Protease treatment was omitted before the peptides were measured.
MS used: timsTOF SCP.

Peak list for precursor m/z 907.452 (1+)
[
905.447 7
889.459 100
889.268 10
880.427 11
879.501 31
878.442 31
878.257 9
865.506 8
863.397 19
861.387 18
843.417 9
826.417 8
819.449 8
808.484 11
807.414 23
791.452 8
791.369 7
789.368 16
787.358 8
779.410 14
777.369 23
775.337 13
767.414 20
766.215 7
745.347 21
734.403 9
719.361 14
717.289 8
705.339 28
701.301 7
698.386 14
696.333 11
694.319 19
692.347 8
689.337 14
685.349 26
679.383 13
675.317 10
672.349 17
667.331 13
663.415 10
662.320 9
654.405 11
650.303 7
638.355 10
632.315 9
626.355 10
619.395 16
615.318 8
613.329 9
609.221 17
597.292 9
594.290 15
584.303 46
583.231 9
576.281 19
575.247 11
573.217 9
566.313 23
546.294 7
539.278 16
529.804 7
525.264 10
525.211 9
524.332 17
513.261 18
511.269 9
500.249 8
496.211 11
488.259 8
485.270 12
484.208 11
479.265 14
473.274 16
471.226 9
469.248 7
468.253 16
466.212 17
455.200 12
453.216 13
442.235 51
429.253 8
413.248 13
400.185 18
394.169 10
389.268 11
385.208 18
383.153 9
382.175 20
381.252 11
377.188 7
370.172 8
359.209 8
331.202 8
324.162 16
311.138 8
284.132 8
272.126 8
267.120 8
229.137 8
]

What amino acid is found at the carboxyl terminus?
Phenylalanine, written F.

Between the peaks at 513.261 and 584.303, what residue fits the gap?
Taking the difference yields 71.042, in agreement with alanine (A), residue mass 71.037.

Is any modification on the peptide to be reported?
No reportable modification.

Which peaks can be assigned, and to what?
324.16,y3 +TGF
466.21,y5 +AA
594.29,y6 +Q
442.24,b4
513.26,b5 +A
584.30,b6 +A
685.35,b7 +T
377.19,y4-H2O
576.28,y6-H2O
777.37,y8-NH3
566.31,b6-H2O
667.33,b7-H2O
485.27,a5
889.46,prec-H2O
400.19,internal EAQA

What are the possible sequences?
* LEAQAATGF: 0.99

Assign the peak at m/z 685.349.
Identity of m/z 685.349: b7 - the first 7 residues (LEAQAAT), charge 1+.

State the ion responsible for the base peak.
m/z 889.459 = prec-H2O; the whole peptide after loss of water.

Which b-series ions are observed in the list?
b4, b5, b6 and b7.

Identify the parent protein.
Desmoplakin (DSP, P15924), residues 2292 to 2300 (not unique: other genes encoding it, 2).